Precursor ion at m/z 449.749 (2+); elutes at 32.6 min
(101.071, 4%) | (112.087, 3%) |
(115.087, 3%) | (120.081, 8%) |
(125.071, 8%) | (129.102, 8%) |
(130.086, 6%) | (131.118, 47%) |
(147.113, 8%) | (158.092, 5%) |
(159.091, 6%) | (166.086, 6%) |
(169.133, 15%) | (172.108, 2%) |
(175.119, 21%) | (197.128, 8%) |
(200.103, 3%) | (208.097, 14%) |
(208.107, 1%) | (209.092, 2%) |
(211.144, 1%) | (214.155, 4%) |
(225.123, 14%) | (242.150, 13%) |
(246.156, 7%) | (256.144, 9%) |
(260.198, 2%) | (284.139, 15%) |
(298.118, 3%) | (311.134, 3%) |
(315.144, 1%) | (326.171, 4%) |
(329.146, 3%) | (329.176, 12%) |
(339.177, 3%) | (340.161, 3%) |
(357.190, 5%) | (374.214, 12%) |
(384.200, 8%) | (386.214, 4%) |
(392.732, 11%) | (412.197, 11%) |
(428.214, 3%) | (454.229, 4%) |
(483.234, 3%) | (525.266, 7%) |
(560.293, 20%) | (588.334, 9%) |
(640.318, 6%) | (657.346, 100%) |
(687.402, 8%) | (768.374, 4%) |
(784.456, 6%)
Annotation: y5 at 657.346, y1 at 175.119, y4 at 560.293, internal PW at 284.139, b2-NH3 at 225.123, b2 at 242.150, y3 at 374.214, y5 2+ at 329.176, internal QPW at 412.197, internal PW-CO at 256.144, y2 at 246.156, imm(W) at 159.091, y5-NH3 at 640.318, y1-NH3 at 158.092, y3-NH3 at 357.190, y6-NH3 at 768.374, a2 at 214.155, imm(Q) at 101.071, internal PWQA at 483.234, imm(R-NH3) at 112.087, internal QA at 200.103, internal QA-CO at 172.108, internal WQ at 315.144
Hits:
#1 IQPWQAR, high
PTMs: none
Chemical formula: C41H63N13O10
Theoretical neutral mass: 897.4821 Da
Share of listed intensity explained: 56%
Cleavages seen: 5 of 6
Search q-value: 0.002
Neutral mass: 897.483 Da
Residues whose order the peaks leave open: I1-Q2

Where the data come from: Sample species: Synechococcus elongatus PCC 7942 = FACHB-805. Experimental condition: strain: PCC 7942; material: isolated thylakoid membranes; genotype: wild type; medium: BG11; treatment: growth light (40 µmol photons m-2 s-1); time: 14 days. Proteolysis was carried out with trypsin. Instrument for these spectra: Q Exactive.